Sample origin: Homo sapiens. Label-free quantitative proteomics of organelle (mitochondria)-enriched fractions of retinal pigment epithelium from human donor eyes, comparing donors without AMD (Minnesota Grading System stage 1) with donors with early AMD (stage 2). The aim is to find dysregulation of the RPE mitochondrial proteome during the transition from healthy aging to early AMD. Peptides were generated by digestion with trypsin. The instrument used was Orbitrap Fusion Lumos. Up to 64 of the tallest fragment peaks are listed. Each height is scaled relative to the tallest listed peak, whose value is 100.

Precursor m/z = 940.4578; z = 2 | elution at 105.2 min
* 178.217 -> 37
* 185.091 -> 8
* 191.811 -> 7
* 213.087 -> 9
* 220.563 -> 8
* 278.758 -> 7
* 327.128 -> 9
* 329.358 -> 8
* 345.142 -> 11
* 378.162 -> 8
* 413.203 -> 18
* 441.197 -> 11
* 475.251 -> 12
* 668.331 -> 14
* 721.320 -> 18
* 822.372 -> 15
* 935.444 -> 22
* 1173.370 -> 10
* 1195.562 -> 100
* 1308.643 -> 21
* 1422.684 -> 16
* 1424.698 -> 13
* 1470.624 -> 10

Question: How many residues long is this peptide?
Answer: Peptide length = 17 residues.

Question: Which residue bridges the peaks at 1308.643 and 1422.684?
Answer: The spacing comes out at 114.041. That corresponds to asparagine (N), residue mass 114.043.

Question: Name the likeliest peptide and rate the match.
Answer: QTDINLPYLTMDSSGPK
Match probability: 0.99

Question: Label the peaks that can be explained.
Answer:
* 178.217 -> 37 ?
* 185.091 -> 8 ?
* 191.811 -> 7 ?
* 213.087 -> 9 b2-NH3
* 220.563 -> 8 ?
* 278.758 -> 7 ?
* 327.128 -> 9 b3-H2O
* 329.358 -> 8 ?
* 345.142 -> 11 b3
* 378.162 -> 8 ?
* 413.203 -> 18 ?
* 441.197 -> 11 b4-NH3
* 475.251 -> 12 y5
* 668.331 -> 14 b6-NH3
* 721.320 -> 18 y7
* 822.372 -> 15 y8
* 935.444 -> 22 y9
* 1173.370 -> 10 ?
* 1195.562 -> 100 y11
* 1308.643 -> 21 y12
* 1422.684 -> 16 y13
* 1424.698 -> 13 ?
* 1470.624 -> 10 ?

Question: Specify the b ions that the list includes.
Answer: b3.

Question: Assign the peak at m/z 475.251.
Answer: m/z 475.251 represents y5, namely the last 5 residues (SSGPK), charge 1+.

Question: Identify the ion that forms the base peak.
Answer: m/z 1195.562 is labelled y11, which refers to the last 11 residues (PYLTMDSSGPK), charge 1+.

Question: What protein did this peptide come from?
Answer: Stress-70 protein, mitochondrial (HSPA9, P38646), residues 324 to 340.